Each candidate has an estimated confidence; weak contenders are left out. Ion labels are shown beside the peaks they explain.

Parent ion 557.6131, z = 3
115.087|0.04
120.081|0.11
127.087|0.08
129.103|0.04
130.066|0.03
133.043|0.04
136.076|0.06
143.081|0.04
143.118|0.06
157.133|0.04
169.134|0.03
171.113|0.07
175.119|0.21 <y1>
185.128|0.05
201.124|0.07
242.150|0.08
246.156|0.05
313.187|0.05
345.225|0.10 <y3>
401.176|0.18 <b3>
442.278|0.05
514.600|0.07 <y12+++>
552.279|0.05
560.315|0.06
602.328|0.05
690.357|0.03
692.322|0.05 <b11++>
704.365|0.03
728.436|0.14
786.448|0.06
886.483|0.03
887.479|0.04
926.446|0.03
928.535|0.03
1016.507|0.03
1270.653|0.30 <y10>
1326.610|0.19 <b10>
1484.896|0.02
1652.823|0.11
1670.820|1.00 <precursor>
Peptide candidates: {"ERDPERELWDGLR": "high"}
PTMs: none
Monoisotopic mass: 1669.8172 Da
Precursor error: +0.1 ppm
Matched intensity: 55%
Bonds covered: 5 of 12
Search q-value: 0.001
Observed mass: 1669.817 Da
Residues whose order the peaks leave open: R2-D3, P4-D10

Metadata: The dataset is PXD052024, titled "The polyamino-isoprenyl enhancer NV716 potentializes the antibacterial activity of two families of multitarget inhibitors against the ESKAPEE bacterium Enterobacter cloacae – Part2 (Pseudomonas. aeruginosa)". The specimen is from Pseudomonas aeruginosa BWHPSA046. Sample details: strain: PAO1; material: total cell lysate; extract: streptavidin enrichment of desthiobiotin-clicked proteins. The proteins underwent trypsin digestion. Data acquired on Q Exactive Plus. The software merged each recognised isotope cluster into one peak at charge 1.